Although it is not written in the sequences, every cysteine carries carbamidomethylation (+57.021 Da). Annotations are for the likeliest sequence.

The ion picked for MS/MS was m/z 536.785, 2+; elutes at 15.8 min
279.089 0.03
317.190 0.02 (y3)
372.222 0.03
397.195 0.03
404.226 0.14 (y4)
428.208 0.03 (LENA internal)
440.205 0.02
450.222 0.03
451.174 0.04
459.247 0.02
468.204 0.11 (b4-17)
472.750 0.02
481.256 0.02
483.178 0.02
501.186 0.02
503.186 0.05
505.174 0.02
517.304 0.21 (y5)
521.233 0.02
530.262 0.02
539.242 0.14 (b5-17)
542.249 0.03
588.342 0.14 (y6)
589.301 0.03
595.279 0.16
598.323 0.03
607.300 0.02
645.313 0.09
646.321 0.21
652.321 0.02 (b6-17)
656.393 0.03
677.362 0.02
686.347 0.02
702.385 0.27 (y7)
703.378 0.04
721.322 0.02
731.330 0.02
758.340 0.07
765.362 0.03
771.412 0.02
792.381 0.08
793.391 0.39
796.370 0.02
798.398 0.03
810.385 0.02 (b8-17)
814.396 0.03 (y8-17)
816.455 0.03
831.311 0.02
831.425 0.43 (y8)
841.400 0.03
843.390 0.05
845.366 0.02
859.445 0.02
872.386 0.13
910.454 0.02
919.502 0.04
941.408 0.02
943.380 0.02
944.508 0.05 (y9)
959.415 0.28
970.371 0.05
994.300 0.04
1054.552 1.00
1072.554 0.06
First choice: QLENALSAAR - confident, 99%
PTMs: none
Matched intensity: 31%
Bonds covered: 7 of 9
Protein match: Cytoskeleton assembly control protein (PDIGIT_LOCUS8702, A0A9W4UFQ7)
Residues: 1025-1034
Observed mass: 1071.555 Da

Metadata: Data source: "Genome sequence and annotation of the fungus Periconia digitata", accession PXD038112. Sampled organism(s): Periconia digitata. Sample conditions: strain: Y3 (CNCM I-4278); material: mycelium. The sample was digested using trypsin. Instrument of acquisition: timsTOF Pro.